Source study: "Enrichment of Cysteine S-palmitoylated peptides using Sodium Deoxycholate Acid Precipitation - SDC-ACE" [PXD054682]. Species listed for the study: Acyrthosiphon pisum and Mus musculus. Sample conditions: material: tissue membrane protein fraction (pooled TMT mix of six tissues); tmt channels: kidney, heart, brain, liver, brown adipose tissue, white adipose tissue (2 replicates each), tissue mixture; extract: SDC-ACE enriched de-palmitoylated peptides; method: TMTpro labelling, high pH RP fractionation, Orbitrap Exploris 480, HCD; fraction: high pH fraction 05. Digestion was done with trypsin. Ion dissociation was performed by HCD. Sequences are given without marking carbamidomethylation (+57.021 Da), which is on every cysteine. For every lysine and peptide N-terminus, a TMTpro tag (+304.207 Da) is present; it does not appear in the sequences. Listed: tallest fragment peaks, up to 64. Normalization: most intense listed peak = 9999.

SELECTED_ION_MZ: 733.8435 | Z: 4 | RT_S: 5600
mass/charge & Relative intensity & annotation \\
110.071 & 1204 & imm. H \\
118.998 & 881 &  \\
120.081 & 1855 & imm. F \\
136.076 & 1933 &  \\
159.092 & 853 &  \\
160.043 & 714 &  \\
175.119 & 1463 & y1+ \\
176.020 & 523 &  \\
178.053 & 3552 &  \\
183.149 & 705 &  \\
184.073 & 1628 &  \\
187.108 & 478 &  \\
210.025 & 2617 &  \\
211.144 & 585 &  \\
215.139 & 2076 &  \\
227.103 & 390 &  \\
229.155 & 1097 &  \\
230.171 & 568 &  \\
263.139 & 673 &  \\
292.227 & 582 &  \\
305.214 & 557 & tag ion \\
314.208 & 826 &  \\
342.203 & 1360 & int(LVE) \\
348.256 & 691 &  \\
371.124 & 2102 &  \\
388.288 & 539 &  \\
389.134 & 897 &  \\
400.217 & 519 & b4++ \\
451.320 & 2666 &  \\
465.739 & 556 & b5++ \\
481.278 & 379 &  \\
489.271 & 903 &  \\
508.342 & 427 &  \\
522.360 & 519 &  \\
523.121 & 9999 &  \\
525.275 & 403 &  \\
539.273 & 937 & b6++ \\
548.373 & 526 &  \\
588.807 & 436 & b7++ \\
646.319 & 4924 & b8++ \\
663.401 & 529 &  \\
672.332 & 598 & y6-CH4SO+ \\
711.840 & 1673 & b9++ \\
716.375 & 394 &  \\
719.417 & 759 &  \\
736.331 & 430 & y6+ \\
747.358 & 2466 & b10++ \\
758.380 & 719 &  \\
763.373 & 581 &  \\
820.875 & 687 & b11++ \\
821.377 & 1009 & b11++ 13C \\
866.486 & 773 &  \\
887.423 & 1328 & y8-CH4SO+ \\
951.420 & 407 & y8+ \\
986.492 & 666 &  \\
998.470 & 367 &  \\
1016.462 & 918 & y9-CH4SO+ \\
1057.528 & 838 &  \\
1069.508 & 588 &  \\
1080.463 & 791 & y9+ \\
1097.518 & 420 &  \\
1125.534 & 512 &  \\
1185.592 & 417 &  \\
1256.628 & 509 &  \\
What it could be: {"ELHDMFVDMAM[Oxidation]LVESQGEM[Oxidation]IDR": 0.99}
Mods: oxidation on M11 and oxidation on M19; Formula: C117[13C]7H199N29[15N]2O42S4; Calculated mass: 2931.3447 Da; Error: +0.1 ppm; Share of listed intensity explained: 33%; Backbone bonds with an ion: 12 of 21; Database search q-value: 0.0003; Species: Mus musculus; Order taken from the database: E1-D4, L12-V13, S15-Q16, G17-D21